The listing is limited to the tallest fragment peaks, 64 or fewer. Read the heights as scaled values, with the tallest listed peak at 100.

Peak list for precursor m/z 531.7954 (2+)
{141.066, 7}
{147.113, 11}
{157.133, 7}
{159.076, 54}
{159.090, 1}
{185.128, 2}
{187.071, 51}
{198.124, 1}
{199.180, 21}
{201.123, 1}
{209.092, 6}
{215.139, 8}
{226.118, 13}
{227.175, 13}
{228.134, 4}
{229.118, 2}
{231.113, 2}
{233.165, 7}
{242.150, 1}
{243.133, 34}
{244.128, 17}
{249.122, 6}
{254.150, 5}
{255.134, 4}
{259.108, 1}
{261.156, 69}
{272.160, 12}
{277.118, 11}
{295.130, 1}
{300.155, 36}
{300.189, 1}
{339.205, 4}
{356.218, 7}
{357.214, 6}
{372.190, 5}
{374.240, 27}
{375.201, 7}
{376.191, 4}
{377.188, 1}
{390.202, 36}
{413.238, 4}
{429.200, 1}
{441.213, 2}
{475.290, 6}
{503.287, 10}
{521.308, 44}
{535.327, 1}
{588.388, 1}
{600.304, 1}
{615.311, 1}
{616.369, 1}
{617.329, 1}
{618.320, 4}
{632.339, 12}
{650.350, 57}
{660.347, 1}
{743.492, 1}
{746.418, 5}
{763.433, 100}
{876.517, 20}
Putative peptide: DAILEFLNK (99%)
Precursor error: +0.5 ppm | Explained intensity: 89% | Protein match: Thioredoxin (B9G79_06925, A0A1Z3N778) | Position in protein: 98-106 | Species: Bdellovibrio bacteriovorus | Order not shown by the fragments: D1-A2
Fragment ions: 147.113 y1, 157.133 internal AI-CO, 159.076 a2, 185.128 internal AI, 187.071 b2, 199.180 internal IL-CO, 215.139 internal LE-CO, 227.175 internal IL, 228.134 internal LN, 243.133 internal LE, 244.128 y2-NH3, 249.122 internal EF-CO, 259.108 internal EF-H2O, 261.156 y2, 272.160 a3, 277.118 internal EF, 300.155 b3, 356.218 internal ILE, 357.214 y3-NH3, 372.190 internal LEF-H2O, 374.240 y3, 375.201 internal FLN, 390.202 internal LEF, 413.238 b4, 503.287 internal ILEF, 521.308 y4, 632.339 y5-H2O, 650.350 y5, 763.433 y6, 876.517 y7

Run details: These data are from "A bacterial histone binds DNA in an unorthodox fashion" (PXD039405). Sample conditions: organism: Bdellovibrio bacteriovorus; material: cells; extract: whole cell extract; method: Q Exactive, HCD, 120 min gradient. enzyme=trypsin. Fragmentation technique: HCD.